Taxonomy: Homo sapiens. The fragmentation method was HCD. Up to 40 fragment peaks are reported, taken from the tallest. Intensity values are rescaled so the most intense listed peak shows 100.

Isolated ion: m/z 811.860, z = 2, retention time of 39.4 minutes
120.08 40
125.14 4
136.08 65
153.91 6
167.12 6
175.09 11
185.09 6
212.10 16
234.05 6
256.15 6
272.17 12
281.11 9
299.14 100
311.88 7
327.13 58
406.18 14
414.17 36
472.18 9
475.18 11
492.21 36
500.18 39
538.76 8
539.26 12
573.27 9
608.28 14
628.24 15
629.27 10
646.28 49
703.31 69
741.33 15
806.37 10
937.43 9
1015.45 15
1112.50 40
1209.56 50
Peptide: YYSPPPTNGPGPNFD
Assignment confidence: near certain, 99%
PTMs: none; Molecular formula: C75H99N17O24; Calculated mass: 1621.7049 Da; Cleavages seen: 9 of 14; Organism: Homo sapiens; Measured neutral mass: 1621.705 Da
Assigned peaks:
  120.08 imm F
  136.08 imm Y
  185.09 SP internal
  212.10 PN internal
  281.11 y2
  299.14 a2
  327.13 b2
  414.17 b3
  475.18 y4-NH3
  492.21 y4
  608.28 b5
  646.28 y6
  703.31 y7
  806.37 b7
  1015.45 y10
  1112.50 y11
  1209.56 y12